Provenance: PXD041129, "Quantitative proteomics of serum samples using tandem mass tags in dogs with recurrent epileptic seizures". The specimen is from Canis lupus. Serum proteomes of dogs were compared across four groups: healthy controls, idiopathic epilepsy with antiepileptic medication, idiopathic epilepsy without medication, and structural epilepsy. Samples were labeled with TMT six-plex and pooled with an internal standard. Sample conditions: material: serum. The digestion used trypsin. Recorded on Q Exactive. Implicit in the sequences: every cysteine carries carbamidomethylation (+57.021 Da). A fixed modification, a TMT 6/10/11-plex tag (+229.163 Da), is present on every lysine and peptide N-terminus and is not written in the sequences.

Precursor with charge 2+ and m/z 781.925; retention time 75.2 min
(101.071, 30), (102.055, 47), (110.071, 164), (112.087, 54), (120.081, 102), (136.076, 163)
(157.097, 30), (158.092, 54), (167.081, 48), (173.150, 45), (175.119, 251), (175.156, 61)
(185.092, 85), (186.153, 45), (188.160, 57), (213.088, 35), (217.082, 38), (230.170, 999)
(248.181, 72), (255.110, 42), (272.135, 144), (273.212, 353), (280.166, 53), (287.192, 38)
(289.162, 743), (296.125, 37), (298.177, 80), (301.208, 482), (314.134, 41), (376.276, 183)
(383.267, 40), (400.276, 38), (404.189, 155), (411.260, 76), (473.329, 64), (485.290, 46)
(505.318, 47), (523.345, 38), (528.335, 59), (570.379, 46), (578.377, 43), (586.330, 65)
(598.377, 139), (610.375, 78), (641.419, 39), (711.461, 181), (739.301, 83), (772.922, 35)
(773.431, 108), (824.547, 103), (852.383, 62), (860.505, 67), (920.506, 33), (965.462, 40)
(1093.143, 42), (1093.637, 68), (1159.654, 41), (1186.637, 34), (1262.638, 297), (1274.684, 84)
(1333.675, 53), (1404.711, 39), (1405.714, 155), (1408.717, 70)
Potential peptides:
- APSLLIYGDDNR - confident, 99%
PTMs: only the fixed ones
Chemical formula: C66[13C]4H112N17[15N]O22
Matched intensity: 69%
Backbone bonds with an ion: 8 of 11
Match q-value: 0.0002
Annotated peaks: 112.087 immonium R-NH3, 136.076 immonium Y, 157.097 PS-CO internal, 158.092 y1-NH3, 167.081 PS-H2O internal, 175.119 y1, 185.092 PS internal, 230.170 tag ion, 272.135 y2-NH3, 273.212 a1, 280.166 PSL-H2O internal, 289.162 y2, 298.177 PSL internal, 301.208 b1, 404.189 y3, 411.260 PSLL internal, 485.290 b3, 570.379 a4, 598.377 b4, 711.461 b5, 739.301 y6, 772.922 prec-H2O^2, 824.547 b6, 852.383 y7, 965.462 y8, 1159.654 b9, 1262.638 y11, 1274.684 b10